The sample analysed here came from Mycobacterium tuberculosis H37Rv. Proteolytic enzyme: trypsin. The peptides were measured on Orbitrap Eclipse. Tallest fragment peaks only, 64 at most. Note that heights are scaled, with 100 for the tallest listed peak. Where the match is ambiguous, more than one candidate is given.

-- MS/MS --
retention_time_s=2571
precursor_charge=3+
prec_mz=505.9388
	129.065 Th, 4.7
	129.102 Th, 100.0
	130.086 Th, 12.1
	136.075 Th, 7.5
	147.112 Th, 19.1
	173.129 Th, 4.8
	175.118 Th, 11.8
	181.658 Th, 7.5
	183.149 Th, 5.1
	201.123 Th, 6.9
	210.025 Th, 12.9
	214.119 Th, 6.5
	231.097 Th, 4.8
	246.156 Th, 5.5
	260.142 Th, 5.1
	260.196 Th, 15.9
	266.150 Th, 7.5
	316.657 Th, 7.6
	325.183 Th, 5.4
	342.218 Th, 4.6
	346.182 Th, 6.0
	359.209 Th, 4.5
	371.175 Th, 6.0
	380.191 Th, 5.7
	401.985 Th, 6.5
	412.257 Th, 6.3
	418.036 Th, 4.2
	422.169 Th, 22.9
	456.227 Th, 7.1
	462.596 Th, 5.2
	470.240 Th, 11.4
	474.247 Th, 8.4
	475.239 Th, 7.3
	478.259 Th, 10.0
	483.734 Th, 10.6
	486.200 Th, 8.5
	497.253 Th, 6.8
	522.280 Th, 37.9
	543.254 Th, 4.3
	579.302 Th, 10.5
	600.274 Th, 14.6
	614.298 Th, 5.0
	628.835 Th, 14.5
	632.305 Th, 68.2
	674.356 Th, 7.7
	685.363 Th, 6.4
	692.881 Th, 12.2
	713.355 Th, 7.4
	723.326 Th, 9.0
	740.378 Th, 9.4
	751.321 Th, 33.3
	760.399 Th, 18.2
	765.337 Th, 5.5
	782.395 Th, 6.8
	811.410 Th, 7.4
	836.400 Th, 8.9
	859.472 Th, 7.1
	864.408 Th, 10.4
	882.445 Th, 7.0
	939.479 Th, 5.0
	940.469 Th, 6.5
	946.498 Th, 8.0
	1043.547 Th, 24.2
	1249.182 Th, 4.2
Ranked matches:
- MKVNPSVKPIC[Carbamidomethyl]DK, probability 0.99
Monoisotopic mass: 1514.7949 Da
Error: -0.2 ppm
Matched intensity: 54%
Backbone bonds with an ion: 10 of 12
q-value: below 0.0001
Species: Mycobacterium tuberculosis
Observed mass: 1514.795 Da
Fragment ions: y1 (147.11), y3 (422.17), y5 (632.31), y5++ (316.66), y6 (760.40), y7 (859.47), y8 (946.50), y9 (1043.55), y9++ (522.28), y10++ (579.30), y11++ (628.84), y12++ (692.88), b2 (260.14), b3 (359.21), y1-H2O (129.10), y1-NH3 (130.09), y5-H2O (614.30), b4-NH3 (456.23), PIC[Carbamidomethyl] internal (371.18), PSVK internal (412.26), PIC[Carbamidomethyl]D internal (486.20)
Another precursor seems to contribute: REAADGIQSLQGNR, 3+, precursor 505.59. Ions: y1 (175.12), y3 (346.18), b5 (543.25), b6 (600.27), y6 (674.36), b7 (713.36)